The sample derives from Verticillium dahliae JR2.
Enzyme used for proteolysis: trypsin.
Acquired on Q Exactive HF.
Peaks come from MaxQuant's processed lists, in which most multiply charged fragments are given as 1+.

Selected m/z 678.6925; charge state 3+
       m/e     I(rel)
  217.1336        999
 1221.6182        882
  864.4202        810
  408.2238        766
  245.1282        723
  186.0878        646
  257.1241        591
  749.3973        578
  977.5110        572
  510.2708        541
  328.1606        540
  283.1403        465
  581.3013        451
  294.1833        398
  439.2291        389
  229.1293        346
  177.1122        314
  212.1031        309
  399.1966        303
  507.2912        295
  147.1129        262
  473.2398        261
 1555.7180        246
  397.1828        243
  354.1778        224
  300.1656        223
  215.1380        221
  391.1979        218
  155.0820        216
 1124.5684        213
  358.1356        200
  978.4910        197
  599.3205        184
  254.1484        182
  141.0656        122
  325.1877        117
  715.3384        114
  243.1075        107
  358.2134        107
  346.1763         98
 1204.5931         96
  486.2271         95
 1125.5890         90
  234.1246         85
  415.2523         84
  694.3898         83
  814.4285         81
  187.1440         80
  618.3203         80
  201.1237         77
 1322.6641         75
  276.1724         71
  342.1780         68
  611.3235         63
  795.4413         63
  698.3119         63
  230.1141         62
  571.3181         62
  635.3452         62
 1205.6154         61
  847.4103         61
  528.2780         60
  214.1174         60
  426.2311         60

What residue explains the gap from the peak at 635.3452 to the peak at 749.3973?
Difference 114.0521, in line with asparagine (N) (residue mass 114.0429).

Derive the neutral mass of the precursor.
Mass (neutral) 2033.056 Da, computed as (m/z − 1.00728) × 3.

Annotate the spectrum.
y1+ 147.1129 | y2+ 294.1833 | y3+ 408.2238 | y4+ 507.2912 | y4++ 254.1484 | y5+ 635.3452 | y6+ 749.3973 | y7+ 864.4202 | y8+ 977.5110 | y9+ 1124.5684 | y10+ 1221.6182 | y10++ 611.3235 | y11+ 1322.6641 | b3+ 186.0878 | b4+ 257.1241 | b5+ 328.1606 | b6+ 399.1966 | b7+ 486.2271 | b8+ 599.3205 | y2-H2O+ 276.1724 | y3-NH3+ 391.1979 | y5-NH3+ 618.3203 | y7-NH3+ 847.4103 | y10-NH3+ 1204.5931 | b8-H2O+ 581.3013 | b9-H2O+ 694.3898 | b10-H2O+ 795.4413 | a4+ 229.1293 | a5+ 300.1656 | a8+ 571.3181 | int(IT-CO) 187.1440 | int(SL) 201.1237 | int(AAS-H2O) 212.1031 | int(VN) 214.1174 | int(IT) 215.1380 | int(PF-CO) 217.1336 | int(AAS) 230.1141 | int(NQ) 243.1075 | int(PF) 245.1282 | int(NQV) 342.1780 | int(TPF) 346.1763 | int(DNQ) 358.1356 | int(PFL) 358.2134 | int(SLIT) 415.2523 | int(PFLD) 473.2398 | int(PFLDNQ) 715.3384

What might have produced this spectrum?
#1 AGGAAASLITPFLDNQVNFK, 99%

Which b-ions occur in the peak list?
b3, b4, b5, b6, b7 and b8.

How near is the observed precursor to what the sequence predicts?
The m/z calculates to 678.6933, so the error is -1.2 ppm.

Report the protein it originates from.
Uncharacterized protein (BJF96_g2291, A0A2J8CCP6), residues 177 to 196 (shared; other genes: 1).

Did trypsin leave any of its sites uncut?
There are none.